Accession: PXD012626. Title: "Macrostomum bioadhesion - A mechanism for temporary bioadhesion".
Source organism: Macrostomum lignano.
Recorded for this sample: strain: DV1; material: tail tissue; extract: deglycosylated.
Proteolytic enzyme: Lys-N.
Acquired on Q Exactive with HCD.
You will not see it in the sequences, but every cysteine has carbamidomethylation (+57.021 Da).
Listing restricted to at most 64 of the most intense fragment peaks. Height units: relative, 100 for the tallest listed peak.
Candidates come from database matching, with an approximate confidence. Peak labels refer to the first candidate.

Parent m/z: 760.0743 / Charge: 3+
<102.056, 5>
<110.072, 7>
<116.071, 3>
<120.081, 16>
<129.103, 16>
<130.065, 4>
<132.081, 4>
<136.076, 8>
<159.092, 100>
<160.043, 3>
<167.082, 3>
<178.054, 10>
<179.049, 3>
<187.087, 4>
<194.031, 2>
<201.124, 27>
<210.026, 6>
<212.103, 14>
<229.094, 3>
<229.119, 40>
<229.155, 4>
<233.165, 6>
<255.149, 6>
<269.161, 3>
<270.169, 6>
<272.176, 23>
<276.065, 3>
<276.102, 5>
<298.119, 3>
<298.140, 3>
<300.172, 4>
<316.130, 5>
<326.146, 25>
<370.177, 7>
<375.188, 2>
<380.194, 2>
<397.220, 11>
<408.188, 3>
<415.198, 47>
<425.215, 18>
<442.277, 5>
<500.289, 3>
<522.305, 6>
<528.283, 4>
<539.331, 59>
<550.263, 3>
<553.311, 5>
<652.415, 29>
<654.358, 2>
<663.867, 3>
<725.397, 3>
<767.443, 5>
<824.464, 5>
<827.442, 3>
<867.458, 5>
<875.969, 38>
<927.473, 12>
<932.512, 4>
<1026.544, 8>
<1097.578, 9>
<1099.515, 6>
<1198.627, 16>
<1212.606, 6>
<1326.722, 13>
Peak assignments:
102.056: immonium E
159.092: immonium W
201.124: a2
212.103: internal PN
229.094: internal NN
229.119: b2
270.169: y5++
272.176: internal WI-CO
276.065: internal CD
298.119: internal EW-H2O
300.172: internal WI
316.130: internal EW
326.146: internal PNN
415.198: b3
425.215: internal PNNV
442.277: y4
500.289: a4
522.305: y5-NH3
528.283: b4
539.331: y5
553.311: internal PNNVK
652.415: y6
654.358: internal PNNVKT
663.867: y12++
767.443: y7
827.442: y15++
867.458: y16-NH3++
875.969: y16++
927.473: y8
932.512: y17++
1026.544: y9
1097.578: y10
1198.627: y11
1326.722: y12
Likeliest peptide: VEWIPNNVKTAVCDIPPRGL (prob. 0.99)
Modifications: only the fixed ones
Calculated monoisotopic mass: 2277.1940 Da
Mass error: +3.1 ppm
Intensity explained: 77%
Bond coverage: 13 of 19
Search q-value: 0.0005
Precursor neutral mass: 2277.201 Da
Order not fixed by the main ion series: V1-E2, N6-V8, P17-L20